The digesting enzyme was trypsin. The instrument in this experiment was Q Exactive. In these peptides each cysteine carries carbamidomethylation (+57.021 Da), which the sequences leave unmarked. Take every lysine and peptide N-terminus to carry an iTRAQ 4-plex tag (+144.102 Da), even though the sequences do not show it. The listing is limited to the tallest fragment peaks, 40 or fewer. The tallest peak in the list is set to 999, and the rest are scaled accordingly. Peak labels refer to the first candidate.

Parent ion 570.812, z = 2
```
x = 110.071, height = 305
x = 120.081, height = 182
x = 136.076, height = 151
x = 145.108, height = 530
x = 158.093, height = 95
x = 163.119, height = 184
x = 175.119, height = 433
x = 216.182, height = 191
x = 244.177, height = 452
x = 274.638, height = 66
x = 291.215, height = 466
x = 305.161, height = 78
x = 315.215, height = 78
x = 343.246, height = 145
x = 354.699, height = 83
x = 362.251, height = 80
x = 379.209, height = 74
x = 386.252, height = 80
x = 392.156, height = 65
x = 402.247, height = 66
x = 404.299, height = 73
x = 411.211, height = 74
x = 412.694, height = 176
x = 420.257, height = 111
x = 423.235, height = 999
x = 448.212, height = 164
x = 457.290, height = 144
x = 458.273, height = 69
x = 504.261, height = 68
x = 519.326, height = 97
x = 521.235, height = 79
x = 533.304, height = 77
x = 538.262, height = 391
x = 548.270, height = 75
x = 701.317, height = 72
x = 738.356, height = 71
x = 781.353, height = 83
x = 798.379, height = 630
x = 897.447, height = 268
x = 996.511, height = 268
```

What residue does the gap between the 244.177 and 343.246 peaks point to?
gap=99.069; residue=valine (V); residue mass=99.068

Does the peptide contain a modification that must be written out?
Yes, the peptide has deamidation on N5.

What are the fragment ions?
175.119 is y1, 423.235 is y3, 538.262 is y4, 798.379 is y6, 897.447 is y7, 244.177 is b1, 343.246 is b2, 158.093 is y1-NH3, 305.161 is y2-NH3, 521.235 is y4-NH3, 781.353 is y6-NH3, 216.182 is a1, 120.081 is immonium F, 136.076 is immonium Y, 145.108 is intact tag

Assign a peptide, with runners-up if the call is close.
VVPYN(deam)TFR
Conf.: 0.99

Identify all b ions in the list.
b1 and b2.

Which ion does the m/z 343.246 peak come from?
At m/z 343.246: b2, corresponding to the first 2 residues (VV), charge 1+.